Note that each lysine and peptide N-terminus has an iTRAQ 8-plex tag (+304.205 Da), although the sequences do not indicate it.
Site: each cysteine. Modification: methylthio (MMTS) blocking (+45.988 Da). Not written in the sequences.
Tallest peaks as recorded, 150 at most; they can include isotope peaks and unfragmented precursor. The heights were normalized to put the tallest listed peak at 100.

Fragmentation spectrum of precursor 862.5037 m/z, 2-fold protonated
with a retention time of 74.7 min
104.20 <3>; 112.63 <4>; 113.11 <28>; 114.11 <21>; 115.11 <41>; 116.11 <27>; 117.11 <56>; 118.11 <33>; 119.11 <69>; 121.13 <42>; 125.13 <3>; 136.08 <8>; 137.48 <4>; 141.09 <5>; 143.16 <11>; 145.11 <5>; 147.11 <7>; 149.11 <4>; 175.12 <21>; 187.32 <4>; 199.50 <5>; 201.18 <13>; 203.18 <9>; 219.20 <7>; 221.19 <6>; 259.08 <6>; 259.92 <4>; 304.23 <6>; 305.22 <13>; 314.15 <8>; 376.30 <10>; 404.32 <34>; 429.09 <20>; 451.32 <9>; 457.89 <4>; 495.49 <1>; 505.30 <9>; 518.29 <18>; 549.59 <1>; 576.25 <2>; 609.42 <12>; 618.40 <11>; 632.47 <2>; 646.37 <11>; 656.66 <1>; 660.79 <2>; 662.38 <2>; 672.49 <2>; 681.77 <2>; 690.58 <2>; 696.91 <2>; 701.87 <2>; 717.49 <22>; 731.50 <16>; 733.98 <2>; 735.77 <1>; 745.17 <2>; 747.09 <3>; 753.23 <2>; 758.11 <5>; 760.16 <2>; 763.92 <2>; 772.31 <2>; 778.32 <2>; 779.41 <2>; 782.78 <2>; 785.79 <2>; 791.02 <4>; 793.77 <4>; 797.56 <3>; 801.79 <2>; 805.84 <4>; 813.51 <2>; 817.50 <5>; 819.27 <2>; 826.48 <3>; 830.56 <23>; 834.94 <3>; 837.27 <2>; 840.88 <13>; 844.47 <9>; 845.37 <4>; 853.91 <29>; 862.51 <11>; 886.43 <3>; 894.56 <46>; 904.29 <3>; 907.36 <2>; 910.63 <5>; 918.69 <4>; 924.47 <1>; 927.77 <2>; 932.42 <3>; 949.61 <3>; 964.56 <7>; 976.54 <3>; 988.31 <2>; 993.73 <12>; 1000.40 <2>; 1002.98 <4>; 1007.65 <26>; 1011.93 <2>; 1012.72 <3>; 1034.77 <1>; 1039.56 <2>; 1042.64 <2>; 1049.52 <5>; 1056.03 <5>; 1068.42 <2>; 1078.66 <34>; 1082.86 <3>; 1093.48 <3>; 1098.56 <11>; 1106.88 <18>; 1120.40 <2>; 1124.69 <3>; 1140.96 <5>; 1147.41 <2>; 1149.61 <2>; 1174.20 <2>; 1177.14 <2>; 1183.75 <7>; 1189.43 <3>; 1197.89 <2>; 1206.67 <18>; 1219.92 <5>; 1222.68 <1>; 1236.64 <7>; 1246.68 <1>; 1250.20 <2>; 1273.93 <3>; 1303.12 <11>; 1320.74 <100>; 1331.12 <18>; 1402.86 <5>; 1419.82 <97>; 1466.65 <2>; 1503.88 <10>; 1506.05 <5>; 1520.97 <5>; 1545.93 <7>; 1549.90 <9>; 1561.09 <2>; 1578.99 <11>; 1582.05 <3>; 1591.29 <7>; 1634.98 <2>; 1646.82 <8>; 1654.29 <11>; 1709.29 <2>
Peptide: VNQAIYLLTTGAR (almost certain)
Formula: C70[13C]7H130N21[15N]O22
Monoisotopic mass: 1722.9935 Da
Mass error: -0.4 ppm
Intensity explained: 31%
Precursor neutral mass: 1722.993 Da
Peak annotations: 175.12 [y1]; 505.30 [y5]; 731.50 [y7]; 894.56 [y8]; 1007.65 [y9]; 1078.66 [y10]; 1206.67 [y11]; 1320.74 [y12]; 518.29 [b2]; 646.37 [b3]; 717.49 [b4]; 830.56 [b5]; 993.73 [b6]; 1219.92 [b8]; 1549.90 [b12]; 813.51 [b5-NH3]; 976.54 [b6-NH3]; 376.30 [a1]; 404.32 [y4 or b1]; 618.40 [y6 or a3]; 136.08 [imm Y]

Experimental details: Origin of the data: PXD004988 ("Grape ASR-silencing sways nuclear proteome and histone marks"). The sample material stems from Vitis vinifera. Recorded for this sample: strain: 41B embryogenic cell line; material: nuclei of embryogenic suspension cells; medium: half-strength MS medium with glycerol, maltose and naphthoxyacetic acid; extract: NaCl fraction (nucleosolic proteins); itraq mix: wild type (4 channels) and VvMSA-RNAi (4 channels). Proteolysis: trypsin. Data acquired on LTQ Orbitrap Velos. Low-resolution MS/MS; allow 0.5 m/z on fragment masses.